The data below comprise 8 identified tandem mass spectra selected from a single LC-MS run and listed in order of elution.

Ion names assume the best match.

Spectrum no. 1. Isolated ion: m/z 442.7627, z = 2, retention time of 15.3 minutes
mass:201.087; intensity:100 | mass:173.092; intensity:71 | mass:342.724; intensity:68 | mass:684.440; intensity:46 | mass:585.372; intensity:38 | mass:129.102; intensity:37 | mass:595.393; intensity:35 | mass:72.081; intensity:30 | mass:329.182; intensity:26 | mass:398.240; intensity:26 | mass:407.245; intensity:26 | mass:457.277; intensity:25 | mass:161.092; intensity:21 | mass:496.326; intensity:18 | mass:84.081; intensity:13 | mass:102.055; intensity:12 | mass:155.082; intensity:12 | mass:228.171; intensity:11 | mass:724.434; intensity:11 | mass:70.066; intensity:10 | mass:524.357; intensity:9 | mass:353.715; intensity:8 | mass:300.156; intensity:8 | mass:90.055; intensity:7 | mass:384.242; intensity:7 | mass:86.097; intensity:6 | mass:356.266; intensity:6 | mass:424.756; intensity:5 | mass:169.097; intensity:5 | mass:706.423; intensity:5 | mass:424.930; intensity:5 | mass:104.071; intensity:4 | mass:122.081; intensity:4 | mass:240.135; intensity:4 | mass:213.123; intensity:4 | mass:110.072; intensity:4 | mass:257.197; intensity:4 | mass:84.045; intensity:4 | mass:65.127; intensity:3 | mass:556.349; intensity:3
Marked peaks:
mz,ion
90.055,y1
161.092,y2
329.182,y4
457.277,y5
585.372,y6
684.440,y7
342.724,y7++
407.245,y8++
201.087,b2
300.156,b3
556.349,b5
724.434,b7
398.240,b8++
706.423,b7-H2O
353.715,b7-H2O++
173.092,a2
169.097,internal PA
228.171,internal VK
240.135,internal PAA
257.197,internal KK
356.266,internal VKK
70.066,imm P
72.081,imm V
84.045,imm E-H2O
84.081,imm K-NH3
102.055,imm E
Peptide candidates:
1) AEVKKPAAA: high
Elemental formula: C39H69N11O12
Explained intensity: 79%
Cleavages seen: 7 of 8
Observed mass: 883.511 Da

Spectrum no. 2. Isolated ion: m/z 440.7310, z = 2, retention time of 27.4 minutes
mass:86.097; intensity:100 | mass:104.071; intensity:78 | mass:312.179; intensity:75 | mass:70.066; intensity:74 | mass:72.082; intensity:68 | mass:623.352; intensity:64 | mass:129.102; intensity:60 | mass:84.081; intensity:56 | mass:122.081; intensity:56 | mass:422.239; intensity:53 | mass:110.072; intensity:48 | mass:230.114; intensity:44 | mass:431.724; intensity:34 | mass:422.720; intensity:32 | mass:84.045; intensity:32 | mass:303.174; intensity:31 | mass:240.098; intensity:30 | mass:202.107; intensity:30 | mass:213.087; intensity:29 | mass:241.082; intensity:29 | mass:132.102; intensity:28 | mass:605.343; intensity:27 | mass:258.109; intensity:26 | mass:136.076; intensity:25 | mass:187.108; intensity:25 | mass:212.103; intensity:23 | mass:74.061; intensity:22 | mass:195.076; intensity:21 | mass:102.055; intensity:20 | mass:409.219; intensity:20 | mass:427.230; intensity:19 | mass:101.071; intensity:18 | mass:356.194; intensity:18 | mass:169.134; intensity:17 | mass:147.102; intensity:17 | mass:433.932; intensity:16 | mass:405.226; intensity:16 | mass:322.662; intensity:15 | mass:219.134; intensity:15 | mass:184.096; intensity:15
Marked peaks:
mz,ion
219.134,y2
356.194,y3
427.230,y4
623.352,y6
312.179,y6++
258.109,b2
409.219,y4-H2O
605.343,y6-H2O
303.174,y6-H2O++
240.098,b2-H2O
241.082,b2-NH3
322.662,b6-H2O++
101.071,a1
230.114,a2
431.724,p-H2O++
405.226,internal PVAH
70.066,imm P
72.082,imm V
74.061,imm T
84.045,imm E-H2O
102.055,imm E
110.072,imm H
Peptide candidates:
1) QEPVAHTV: fairly high
Elemental formula: C38H61N11O13
Explained intensity: 52%
Cleavages seen: 4 of 7
Observed mass: 879.447 Da

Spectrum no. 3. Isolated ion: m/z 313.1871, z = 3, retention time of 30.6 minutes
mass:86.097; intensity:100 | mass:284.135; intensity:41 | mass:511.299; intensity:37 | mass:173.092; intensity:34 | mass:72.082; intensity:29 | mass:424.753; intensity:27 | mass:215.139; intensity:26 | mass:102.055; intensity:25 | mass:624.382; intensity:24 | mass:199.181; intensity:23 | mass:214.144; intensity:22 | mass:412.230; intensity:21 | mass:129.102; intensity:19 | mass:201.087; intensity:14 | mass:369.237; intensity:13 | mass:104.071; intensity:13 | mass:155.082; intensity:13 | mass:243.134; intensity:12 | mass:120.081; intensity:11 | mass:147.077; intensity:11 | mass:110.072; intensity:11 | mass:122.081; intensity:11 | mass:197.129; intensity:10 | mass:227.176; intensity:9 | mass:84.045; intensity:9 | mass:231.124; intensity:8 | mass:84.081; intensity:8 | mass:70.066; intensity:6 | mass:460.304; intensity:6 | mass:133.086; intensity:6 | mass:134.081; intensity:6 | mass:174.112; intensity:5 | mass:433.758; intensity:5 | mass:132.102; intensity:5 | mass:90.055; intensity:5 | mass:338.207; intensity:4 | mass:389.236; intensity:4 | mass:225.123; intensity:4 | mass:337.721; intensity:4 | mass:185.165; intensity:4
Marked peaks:
mz,ion
90.055,y1
147.077,y2
284.135,y3
412.230,y4
511.299,y5
624.382,y6
369.237,y7++
433.758,y8++
201.087,b2
424.753,b8++
173.092,a2
199.181,internal LL-CO
215.139,internal EL-CO
225.123,internal EL-H2O
227.176,internal LL
243.134,internal EL
72.082,imm V
84.045,imm E-H2O
84.081,imm K-NH3
86.097,imm L/I
102.055,imm E
110.072,imm H
Peptide candidates:
1) AELLVKHGA: high
Elemental formula: C42H72N12O12
Explained intensity: 76%
Cleavages seen: 8 of 8
Observed mass: 936.539 Da

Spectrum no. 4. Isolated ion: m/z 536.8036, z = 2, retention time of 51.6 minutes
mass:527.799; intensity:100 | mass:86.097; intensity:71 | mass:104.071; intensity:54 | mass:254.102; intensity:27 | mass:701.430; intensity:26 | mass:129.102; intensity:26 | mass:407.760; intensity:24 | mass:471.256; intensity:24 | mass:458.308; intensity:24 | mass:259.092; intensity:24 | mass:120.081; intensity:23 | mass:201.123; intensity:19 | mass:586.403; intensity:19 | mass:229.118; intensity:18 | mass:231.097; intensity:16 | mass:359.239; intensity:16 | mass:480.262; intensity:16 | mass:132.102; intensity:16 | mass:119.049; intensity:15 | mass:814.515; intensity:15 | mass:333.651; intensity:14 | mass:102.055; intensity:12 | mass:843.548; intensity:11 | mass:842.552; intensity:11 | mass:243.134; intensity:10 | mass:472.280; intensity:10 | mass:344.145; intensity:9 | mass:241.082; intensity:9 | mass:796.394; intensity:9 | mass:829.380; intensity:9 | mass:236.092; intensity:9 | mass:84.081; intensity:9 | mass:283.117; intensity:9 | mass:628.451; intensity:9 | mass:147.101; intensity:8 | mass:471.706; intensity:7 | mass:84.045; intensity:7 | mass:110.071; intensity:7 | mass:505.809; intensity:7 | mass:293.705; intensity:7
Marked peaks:
mz,ion
132.102,y1
359.239,y3
458.308,y4
586.403,y5
293.705,y5++
701.430,y6
814.515,y7
407.760,y7++
472.280,y8++
259.092,b2
471.256,b8++
241.082,b2-H2O
102.055,a1
231.097,a2
527.799,p-H2O++
201.123,internal LD-CO
229.118,internal LD
243.134,internal EL
84.045,imm E-H2O
84.081,imm K-NH3
86.097,imm L/I
Peptide candidates:
1) EELDKVARL: high
Elemental formula: C46H81N13O16
Explained intensity: 63%
Cleavages seen: 7 of 8
Observed mass: 1071.593 Da

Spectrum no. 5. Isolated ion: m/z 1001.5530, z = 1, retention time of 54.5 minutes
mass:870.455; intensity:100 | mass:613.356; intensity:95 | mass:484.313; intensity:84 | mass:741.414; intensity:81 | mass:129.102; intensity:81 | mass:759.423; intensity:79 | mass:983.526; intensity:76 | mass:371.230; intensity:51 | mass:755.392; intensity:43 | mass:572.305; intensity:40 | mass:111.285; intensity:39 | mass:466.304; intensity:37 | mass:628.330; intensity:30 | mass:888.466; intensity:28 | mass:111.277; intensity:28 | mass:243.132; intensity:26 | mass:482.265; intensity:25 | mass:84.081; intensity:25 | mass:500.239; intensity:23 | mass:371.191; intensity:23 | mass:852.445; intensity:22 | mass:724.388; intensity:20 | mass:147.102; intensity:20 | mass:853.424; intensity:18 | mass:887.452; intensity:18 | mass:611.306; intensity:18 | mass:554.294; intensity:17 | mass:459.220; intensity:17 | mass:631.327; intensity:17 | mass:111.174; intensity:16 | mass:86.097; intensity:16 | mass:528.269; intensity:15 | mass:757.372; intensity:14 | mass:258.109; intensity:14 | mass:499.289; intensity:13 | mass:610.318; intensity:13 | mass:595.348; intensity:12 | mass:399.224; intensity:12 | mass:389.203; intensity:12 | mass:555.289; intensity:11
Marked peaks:
mz,ion
389.203,y3
631.327,y5
759.423,y6
888.466,y7
243.132,b2
371.230,b3
484.313,b4
613.356,b5
741.414,b6
870.455,b7
371.191,y3-H2O
500.239,y4-H2O
466.304,b4-H2O
595.348,b5-H2O
724.388,b6-NH3
852.445,b7-H2O
853.424,b7-NH3
258.109,internal EQ
499.289,internal KLEQ
84.081,imm K-NH3
86.097,imm L/I
Peptide candidates:
1) IEKLEQEL: high
Elemental formula: C44H76N10O16
Explained intensity: 60%
Cleavages seen: 7 of 7
Observed mass: 1000.546 Da

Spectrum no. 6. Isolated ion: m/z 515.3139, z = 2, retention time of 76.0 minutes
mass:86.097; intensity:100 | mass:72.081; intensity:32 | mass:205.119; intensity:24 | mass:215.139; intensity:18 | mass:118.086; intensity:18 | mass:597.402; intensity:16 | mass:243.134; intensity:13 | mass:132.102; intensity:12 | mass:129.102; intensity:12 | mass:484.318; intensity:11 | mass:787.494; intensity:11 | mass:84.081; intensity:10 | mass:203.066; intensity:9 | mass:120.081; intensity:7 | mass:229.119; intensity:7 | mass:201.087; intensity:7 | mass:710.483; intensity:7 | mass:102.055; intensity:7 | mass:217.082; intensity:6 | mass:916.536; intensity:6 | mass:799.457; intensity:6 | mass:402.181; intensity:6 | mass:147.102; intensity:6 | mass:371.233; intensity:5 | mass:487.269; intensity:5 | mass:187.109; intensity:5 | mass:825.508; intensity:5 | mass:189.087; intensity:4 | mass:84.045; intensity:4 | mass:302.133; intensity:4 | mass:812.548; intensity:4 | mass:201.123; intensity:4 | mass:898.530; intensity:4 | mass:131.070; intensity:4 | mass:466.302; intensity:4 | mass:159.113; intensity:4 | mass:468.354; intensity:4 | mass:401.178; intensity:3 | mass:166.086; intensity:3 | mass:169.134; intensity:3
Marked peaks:
mz,ion
118.086,y1
205.119,y2
787.494,y7
916.536,y8
243.134,b2
371.233,b3
484.318,b4
597.402,b5
710.483,b6
825.508,b7
187.109,y2-H2O
302.133,y3-H2O
898.530,y8-H2O
466.302,b4-H2O
215.139,a2
201.123,internal ID-CO
203.066,internal DS
229.119,internal ID
468.354,internal KLLI
72.081,imm V
84.045,imm E-H2O
84.081,imm K-NH3
86.097,imm L/I
102.055,imm E
Peptide candidates:
1) IEKLLIDSV: high
Elemental formula: C47H84N10O15
Explained intensity: 78%
Cleavages seen: 8 of 8
Observed mass: 1028.613 Da

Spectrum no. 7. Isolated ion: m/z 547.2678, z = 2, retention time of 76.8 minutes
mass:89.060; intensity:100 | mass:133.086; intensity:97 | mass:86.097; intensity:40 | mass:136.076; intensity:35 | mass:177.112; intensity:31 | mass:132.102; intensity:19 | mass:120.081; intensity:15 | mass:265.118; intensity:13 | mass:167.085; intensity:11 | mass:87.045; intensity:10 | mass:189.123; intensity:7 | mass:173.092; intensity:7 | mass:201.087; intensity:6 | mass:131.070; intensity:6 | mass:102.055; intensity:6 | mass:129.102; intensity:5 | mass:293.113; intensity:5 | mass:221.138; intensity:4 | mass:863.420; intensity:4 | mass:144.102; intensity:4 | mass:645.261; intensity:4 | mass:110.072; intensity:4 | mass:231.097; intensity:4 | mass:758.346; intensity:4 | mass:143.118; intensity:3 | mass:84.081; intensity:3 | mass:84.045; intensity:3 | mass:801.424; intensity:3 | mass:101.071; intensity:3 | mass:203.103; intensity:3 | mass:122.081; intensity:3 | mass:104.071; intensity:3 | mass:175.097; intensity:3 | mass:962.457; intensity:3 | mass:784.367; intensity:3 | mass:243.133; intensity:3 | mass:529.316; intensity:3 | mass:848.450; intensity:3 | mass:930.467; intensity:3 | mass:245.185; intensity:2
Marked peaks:
mz,ion
132.102,y1
189.123,y2
801.424,y7
930.467,y8
293.113,b2
645.261,b5
758.346,b6
265.118,a2
84.045,imm E-H2O
86.097,imm L/I
101.071,imm Q
102.055,imm E
110.072,imm H
120.081,imm F
136.076,imm Y
Peptide candidates:
1) YEQSHIFGL: high
Elemental formula: C51H72N12O15
Explained intensity: 33%
Cleavages seen: 6 of 8
Observed mass: 1092.521 Da

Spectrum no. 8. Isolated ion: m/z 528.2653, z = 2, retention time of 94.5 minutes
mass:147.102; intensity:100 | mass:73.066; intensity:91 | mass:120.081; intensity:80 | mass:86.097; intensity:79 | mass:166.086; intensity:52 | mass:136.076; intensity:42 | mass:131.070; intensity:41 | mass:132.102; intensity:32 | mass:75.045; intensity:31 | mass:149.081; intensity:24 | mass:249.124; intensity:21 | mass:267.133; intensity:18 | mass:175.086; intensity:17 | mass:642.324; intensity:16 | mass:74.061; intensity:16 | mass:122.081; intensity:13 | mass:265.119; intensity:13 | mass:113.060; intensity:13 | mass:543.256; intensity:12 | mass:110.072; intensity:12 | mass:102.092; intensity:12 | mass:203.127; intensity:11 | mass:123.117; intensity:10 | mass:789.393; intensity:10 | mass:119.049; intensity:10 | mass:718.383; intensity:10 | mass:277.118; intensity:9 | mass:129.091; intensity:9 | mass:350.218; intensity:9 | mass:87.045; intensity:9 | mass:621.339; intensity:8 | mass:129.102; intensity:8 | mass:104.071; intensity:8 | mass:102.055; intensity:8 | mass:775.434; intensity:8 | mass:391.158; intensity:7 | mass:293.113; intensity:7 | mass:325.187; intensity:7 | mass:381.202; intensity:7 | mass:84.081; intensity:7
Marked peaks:
mz,ion
166.086,y1
267.133,y2
293.113,b2
543.256,b4
642.324,b5
789.393,b6
249.124,y2-H2O
265.119,a2
350.218,internal LHV
74.061,imm T
86.097,imm L/I
102.055,imm E
110.072,imm H
120.081,imm F
136.076,imm Y
Peptide candidates:
1) YELHVFTF: high
Elemental formula: C53H70N10O13
Explained intensity: 44%
Cleavages seen: 5 of 7
Observed mass: 1054.516 Da

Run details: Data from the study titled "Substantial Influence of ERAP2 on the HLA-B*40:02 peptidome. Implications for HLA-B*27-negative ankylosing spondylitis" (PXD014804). organism=Homo sapiens. Sample conditions: strain: HMy2.C1R transfected with HLA-B*40:02; material: B lymphoblastoid cells; extract: HLA class I-bound peptides (W6/32 immunoaffinity, acid elution). Digestion enzyme: none used. Data were collected with HCD fragmentation on Q Exactive.